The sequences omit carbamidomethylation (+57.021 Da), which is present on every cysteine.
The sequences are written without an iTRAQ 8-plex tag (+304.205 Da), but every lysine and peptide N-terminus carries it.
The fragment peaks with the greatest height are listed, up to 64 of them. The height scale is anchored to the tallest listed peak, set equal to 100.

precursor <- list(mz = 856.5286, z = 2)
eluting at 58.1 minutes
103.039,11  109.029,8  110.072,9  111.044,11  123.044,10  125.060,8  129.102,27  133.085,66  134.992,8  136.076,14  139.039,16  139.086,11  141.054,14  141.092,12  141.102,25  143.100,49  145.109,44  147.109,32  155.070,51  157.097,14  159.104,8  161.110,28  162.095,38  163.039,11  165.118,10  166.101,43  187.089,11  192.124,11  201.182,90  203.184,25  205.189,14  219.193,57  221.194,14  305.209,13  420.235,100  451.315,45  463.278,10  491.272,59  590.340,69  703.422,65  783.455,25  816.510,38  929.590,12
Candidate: DAVLLIFANK, probability 99%
Mods: only the fixed ones
Theoretical neutral mass: 1711.0494 Da
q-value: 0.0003
Protein match: ADP-ribosylation factor 1 (Arf1, P61209)
Species: Drosophila melanogaster
Fragment annotation:
* 451.315 = y1
* 783.455 = y4
* 420.235 = b1
* 491.272 = b2
* 590.340 = b3
* 703.422 = b4
* 816.510 = b5
* 929.590 = b6
* 463.278 = a2
* 305.209 = tag ion

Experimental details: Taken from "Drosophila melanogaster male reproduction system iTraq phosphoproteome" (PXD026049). The sample is from Drosophila melanogaster. The sample: material: male reproductive system (testis, accessory gland, ejaculatory duct, ejaculatory bulb); extract: TiO2 phosphopeptide enrichment; mixed conditions: Wolbachia wMel-infected and uninfected males, 3 replicates each. Cleavage enzyme: trypsin. Instrument and fragmentation method: Q Exactive HF, HCD.